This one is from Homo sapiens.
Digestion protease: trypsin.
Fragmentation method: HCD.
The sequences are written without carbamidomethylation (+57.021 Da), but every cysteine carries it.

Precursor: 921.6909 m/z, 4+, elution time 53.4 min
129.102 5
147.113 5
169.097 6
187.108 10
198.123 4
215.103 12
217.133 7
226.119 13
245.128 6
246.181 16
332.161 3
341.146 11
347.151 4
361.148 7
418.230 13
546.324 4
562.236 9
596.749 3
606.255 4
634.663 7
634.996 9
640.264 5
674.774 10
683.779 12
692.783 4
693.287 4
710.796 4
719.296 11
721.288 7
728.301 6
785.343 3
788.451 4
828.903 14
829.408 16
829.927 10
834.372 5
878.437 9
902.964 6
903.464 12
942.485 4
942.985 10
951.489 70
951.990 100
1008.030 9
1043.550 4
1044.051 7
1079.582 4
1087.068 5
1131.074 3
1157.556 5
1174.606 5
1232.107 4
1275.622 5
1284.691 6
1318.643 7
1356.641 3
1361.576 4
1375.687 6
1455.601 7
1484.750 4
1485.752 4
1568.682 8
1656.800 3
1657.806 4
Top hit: VDPQDGEGHLSSDSSSALPFSQSAPQRDELKGDVK (90%)
Modifications: none
Formula: C154H243N45O60
Matched intensity: 56%
Organism: Homo sapiens
Neutral mass: 3682.734 Da
Peak identities: y1-18 at 129.102, y1 at 147.113, a2 at 187.108, b2 at 215.103, y2 at 246.181, internal PFS at 332.161, internal DPQ at 341.146, y4 at 418.230, y5 at 546.324, y17^3 at 634.663, y17^3 iso1 at 634.996, y7 at 788.451, y16^2 at 902.964, y16^2 iso1 at 903.464, y17-18^2 at 942.485, y17^2 at 951.489, y17^2 iso1 at 951.990, y18^2 at 1008.030, y19^2 at 1043.550, y19^2 iso1 at 1044.051, y20^2 at 1087.068, y11 at 1284.691, y25^2 at 1318.643